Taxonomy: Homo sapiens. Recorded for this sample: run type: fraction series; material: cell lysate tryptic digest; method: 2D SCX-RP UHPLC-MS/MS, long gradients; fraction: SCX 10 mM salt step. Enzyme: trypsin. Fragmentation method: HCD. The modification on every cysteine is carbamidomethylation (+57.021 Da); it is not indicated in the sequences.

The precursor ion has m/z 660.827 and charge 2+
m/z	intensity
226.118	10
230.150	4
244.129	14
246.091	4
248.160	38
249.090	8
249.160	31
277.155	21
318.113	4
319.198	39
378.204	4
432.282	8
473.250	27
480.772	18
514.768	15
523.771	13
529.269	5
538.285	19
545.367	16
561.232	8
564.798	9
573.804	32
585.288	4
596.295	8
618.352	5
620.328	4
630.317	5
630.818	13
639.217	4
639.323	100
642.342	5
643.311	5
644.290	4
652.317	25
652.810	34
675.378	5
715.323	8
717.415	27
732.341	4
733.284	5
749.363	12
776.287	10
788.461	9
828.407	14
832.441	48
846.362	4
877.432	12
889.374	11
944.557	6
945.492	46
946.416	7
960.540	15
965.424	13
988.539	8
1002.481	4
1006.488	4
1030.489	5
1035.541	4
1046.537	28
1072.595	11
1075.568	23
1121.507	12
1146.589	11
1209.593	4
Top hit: (carb)-MADKDGDLIATK
Chance of being right: 99%
PTMs: carbamylation on the N-terminus; Calculated mass: 1319.6391 Da; Protein: Calumenin (CALU, O43852); Position in protein: 162-173; Protein's organism: Homo sapiens; Order not fixed by the main ion series: G6-D7, T11-K12
Fragment assignments:
230.150: y2-H2O
246.091: b2
248.160: y2
319.198: y3
432.282: y4
480.772: y9(2+)
538.285: y10(2+)
545.367: y5
564.798: y11-H2O(2+)
573.804: y11(2+)
652.317: precursor-NH3(2+)
717.415: y7
776.287: b7
832.441: y8
889.374: b8
960.540: y9
1075.568: y10